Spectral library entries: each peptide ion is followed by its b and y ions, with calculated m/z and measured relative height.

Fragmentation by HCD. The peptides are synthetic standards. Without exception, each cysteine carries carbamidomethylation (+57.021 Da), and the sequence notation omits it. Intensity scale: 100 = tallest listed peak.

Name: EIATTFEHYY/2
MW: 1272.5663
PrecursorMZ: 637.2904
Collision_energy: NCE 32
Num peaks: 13
182.08 10 y1
243.13 53 b2
314.17 9 b3
345.14 24 y2
379.66 3 y5^2
482.20 100 y3
516.23 4 y8^2
611.25 30 y4
758.31 55 y5
859.36 66 y6
960.41 49 y7
1031.45 90 y8
1144.53 2 y9

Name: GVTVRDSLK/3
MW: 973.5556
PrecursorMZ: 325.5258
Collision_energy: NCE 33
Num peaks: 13
147.11 100 y1
157.10 28 b2
258.14 3 b3
260.20 13 y2
309.68 4 y5^2
347.23 16 y3
409.74 50 y7^2
414.73 6 b8^2
462.26 5 y4
618.36 22 y5
628.34 6 b6
717.43 9 y6
828.46 3 b8

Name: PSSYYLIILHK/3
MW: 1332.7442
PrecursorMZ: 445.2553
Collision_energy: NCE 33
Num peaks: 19
147.11 13 y1
185.09 11 b2
255.67 7 y4^2
272.12 25 b3
284.17 100 y2
312.22 9 y5^2
368.76 3 y6^2
397.26 66 y3
435.19 54 b4
510.34 100 y4
575.34 2 y9^2
598.25 58 b5
618.85 1 y10^2
623.42 70 y5
711.33 25 b6
736.51 18 y6
824.42 3 b7
899.57 6 y7
1062.63 2 y8

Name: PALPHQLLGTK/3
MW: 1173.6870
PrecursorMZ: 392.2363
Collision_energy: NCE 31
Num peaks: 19
147.11 45 y1
169.10 35 b2
248.16 11 y2
258.65 11 b5^2
282.18 15 b3
305.18 29 y3
322.68 58 b6^2
379.22 34 b7^2
398.74 49 y7^2
418.27 24 y4
447.26 100 y8^2
503.81 9 y9^2
516.29 17 b5
531.35 30 y5
539.32 13 y10^2
644.35 7 b6
659.41 34 y6
796.47 13 y7
893.52 28 y8

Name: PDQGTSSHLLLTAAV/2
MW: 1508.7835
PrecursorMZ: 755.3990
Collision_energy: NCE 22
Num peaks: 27
118.09 1 y1
189.12 7 y2
213.09 2 b2
260.16 5 y3
341.15 3 b3
361.21 12 y4
398.17 1 b4
405.67 1 b8^2
462.21 1 b9^2
474.29 8 y5
499.21 2 b5
518.76 5 b10^2
575.30 12 b11^2
587.38 3 y6
625.82 31 b12^2
649.36 5 y13^2
661.34 54 b13^2
673.28 1 b7
696.86 100 b14^2
700.46 1 y7
810.34 2 b8
923.42 5 b9
1036.51 11 b10
1149.59 16 b11
1169.65 2 y12
1250.64 5 b12
1321.67 2 b13

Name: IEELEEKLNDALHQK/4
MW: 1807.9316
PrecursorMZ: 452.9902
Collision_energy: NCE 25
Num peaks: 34
147.11 8 y1
206.62 8 y3^2
243.13 69 b2
263.16 7 y4^2
275.17 14 y2
298.68 34 y5^2
356.19 4 y6^2
372.18 21 b3
399.22 14 y10^3
412.23 36 y3
413.21 8 y7^2
436.22 11 b7^2
442.23 8 y11^3
469.76 13 y8^2
479.93 46 y12^3
485.26 4 b4
522.94 33 y13^3
525.31 31 y4
533.80 25 y9^2
549.79 4 b9^2
554.95 7 b14^3
565.96 49 y14^3
596.35 17 y5
598.33 60 y10^2
607.30 17 b10^2
614.30 3 b5
642.82 3 b11^2
662.85 100 y11^2
711.38 18 y6
719.39 85 y12^2
783.91 5 y13^2
825.42 10 y7
938.51 6 y8
1284.63 2 b11

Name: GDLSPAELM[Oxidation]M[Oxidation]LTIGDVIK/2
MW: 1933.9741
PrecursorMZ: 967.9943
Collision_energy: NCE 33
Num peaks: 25
147.11 25 y1
173.06 5 b2
260.20 25 y2
286.14 38 b3
359.27 15 y3
373.17 32 b4
474.29 8 y4
531.31 53 y5
541.26 5 b6
576.80 2 y10^2
633.35 4 y11^2
644.40 26 y6
670.30 8 b7
745.45 42 y7
781.91 100 y14^2
783.39 4 b8
825.43 9 y15^2
858.53 20 y8
930.42 1 b9
1005.56 23 y9
1152.60 25 y10
1265.68 21 y11
1394.73 11 y12
1465.76 7 y13
1562.82 17 y14

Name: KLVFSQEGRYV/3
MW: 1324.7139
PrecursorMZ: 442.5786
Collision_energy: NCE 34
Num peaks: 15
118.09 8 y1
242.19 7 b2
281.15 9 y2
288.18 2 b5^2
341.25 36 b3
437.25 5 y3
488.32 37 b4
494.27 100 y4
523.29 4 b9^2
575.36 12 b5
604.82 1 b10^2
623.31 86 y5
703.41 6 b6
751.37 9 y6
838.41 4 y7

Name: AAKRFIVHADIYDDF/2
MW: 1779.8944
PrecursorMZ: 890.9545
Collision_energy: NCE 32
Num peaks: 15
166.09 12 y1
281.11 7 y2
462.28 24 b8^2
497.80 17 b9^2
555.31 100 b10^2
611.86 23 b11^2
687.43 8 b6
693.39 16 b12^2
750.90 16 b13^2
755.87 8 y12^2
786.50 20 b7
808.41 32 b14^2
923.56 9 b8
995.41 11 y8
1109.62 17 b10

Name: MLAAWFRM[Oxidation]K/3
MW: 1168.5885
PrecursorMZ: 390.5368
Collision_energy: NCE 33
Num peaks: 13
147.11 50 y1
245.13 20 b2
294.15 9 y2
316.17 4 b3
392.20 40 y5^2
427.72 37 y6^2
450.25 23 y3
463.24 21 y7^2
519.78 7 y8^2
597.32 100 y4
783.40 55 y5
854.43 33 y6
925.47 9 y7

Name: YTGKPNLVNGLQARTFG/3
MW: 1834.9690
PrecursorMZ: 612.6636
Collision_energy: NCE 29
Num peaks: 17
223.11 19 y2
265.12 14 b2
387.71 14 b7^2
480.26 8 y4
522.78 6 b10^2
551.29 32 y5
679.35 100 y6
693.88 7 y13^2
774.41 57 b7
786.44 18 y15^2
792.44 20 y7
807.44 7 b15^2
836.96 11 y16^2
849.46 26 y8
873.48 14 b8
963.50 63 y9
1044.55 9 b10

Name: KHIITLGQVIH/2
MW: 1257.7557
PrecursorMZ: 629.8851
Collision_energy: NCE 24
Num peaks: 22
156.08 54 y1
266.16 16 b2
269.16 11 y2
368.23 3 y3
379.25 17 b3
446.27 3 b8^2
492.33 9 b4
495.81 6 b9^2
552.35 2 b10^2
553.31 10 y5
565.84 100 y10^2
593.38 3 b5
666.39 6 y6
706.46 6 b6
763.48 2 b7
767.44 17 y7
880.53 24 y8
891.54 4 b8
990.61 10 b9
993.61 27 y9
1103.69 22 b10
1130.67 3 y10

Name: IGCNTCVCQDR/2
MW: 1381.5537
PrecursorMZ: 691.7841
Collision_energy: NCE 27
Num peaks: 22
171.11 7 b2
175.12 19 y1
290.15 19 y2
331.14 37 b3
418.20 23 y3
445.19 12 b4
469.69 1 y7^2
526.72 6 y8^2
546.23 8 b5
578.24 100 y4
606.73 54 y9^2
635.24 37 y10^2
677.30 52 y5
706.26 4 b6
805.33 9 b7
837.33 88 y6
938.38 69 y7
965.36 2 b8
1052.42 72 y8
1208.45 3 b10
1212.46 9 y9
1269.48 33 y10